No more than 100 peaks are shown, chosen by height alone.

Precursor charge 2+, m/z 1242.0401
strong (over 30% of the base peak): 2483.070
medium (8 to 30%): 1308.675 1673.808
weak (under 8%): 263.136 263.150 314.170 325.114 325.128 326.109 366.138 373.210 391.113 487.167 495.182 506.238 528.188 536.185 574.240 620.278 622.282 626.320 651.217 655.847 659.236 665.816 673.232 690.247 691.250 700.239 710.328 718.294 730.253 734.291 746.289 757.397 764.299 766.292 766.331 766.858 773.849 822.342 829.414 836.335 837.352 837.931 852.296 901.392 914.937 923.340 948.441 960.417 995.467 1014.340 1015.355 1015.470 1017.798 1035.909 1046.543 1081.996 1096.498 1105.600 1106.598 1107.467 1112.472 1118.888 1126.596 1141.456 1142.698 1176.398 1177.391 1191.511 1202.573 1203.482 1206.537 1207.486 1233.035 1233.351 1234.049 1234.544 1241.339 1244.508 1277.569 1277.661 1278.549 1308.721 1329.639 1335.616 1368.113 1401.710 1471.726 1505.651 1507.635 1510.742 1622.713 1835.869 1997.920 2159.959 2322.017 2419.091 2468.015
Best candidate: NC[Carbamidomethyl]NFDITIEVAGPETSDNPSM[Oxidation]R - 0.60
Precursor neutral mass: 2482.066 Da
Interpreted peaks: [(506.238, "y4"), (536.185, "b4"), (620.278, "y5"), (651.217, "b5"), (718.294, "y6-17"), (746.289, "b6-18"), (764.299, "b6"), (822.342, "y7"), (960.417, "b8-18"), (1096.498, "y20-17^2"), (1107.467, "b9"), (1206.537, "b10"), (1233.035, "precursor-18^2"), (1277.569, "b11"), (1505.651, "y14"), (2483.070, "precursor")]

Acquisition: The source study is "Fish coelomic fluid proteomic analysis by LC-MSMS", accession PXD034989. Protein digestion was performed with trypsin. Measured on timsTOF Pro.